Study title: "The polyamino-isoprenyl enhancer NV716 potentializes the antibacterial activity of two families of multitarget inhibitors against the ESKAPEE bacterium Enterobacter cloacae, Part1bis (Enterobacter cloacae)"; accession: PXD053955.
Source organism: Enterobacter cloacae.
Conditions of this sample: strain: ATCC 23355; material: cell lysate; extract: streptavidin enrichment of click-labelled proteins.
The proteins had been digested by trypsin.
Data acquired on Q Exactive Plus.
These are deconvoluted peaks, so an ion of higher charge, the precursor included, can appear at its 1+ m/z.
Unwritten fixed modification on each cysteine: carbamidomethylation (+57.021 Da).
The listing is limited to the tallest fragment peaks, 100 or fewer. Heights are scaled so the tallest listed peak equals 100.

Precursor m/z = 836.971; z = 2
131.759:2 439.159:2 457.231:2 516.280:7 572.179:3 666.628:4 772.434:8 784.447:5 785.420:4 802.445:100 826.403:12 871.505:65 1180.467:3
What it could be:
  KGVSALMALKPETATR | weak
Identified fragments:
| m/z | ion |
|---|---|
| 802.45 | y7 |
| 871.51 | b9 |
| 785.42 | y7-17 |